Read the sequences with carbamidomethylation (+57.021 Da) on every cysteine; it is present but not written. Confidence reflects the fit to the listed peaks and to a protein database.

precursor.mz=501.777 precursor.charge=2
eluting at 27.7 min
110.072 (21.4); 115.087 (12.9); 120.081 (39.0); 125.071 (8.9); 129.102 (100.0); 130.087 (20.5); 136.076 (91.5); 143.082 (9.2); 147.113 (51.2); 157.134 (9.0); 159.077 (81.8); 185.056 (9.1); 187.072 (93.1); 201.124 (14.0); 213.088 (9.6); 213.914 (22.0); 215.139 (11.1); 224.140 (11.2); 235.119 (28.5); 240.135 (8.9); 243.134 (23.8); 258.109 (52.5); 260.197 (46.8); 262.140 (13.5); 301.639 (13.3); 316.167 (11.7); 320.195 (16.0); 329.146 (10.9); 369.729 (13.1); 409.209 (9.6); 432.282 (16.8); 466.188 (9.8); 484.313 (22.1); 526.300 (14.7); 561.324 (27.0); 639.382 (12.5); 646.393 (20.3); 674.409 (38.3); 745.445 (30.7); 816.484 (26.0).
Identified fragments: 147.113 is y1, 260.197 is y2, 432.282 is y4, 561.324 is y5, 674.409 is y6, 745.445 is y7, 816.484 is y8, 187.072 is b2, 258.109 is b3, 329.146 is b4, 129.102 is y1-H2O, 130.087 is y1-NH3, 159.077 is a2, 115.087 is int. AA-CO, 143.082 is int. AA, 215.139 is int. IE-CO, 243.134 is int. IE
Match: DAAAIETAIK
Probability: 99%
Modifications: none
Intensity explained: 60%
Backbone bonds with an ion: 7 of 9
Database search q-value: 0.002
Neutral mass: 1001.539 Da
Order not shown by the fragments: D1-A2, T7-A8

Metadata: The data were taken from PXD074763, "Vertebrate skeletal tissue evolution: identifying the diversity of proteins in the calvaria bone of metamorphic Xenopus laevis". Organism of origin: Xenopus laevis. The study characterises the protein composition of calvaria (frontoparietal) bone from metamorphic Xenopus laevis tadpoles, to compare variation between sister proteins produced by gene duplication. Bone matrix proteins were extracted sequentially with guanidine (E1) and then EDTA (E2) and analysed by shotgun proteomics. Recorded for this sample: material: calvaria bone (frontoparietal); time: stage NF60 (metamorphic tadpole). Peptides were generated by digestion with trypsin. These are HCD spectra acquired on Q Exactive HF-X.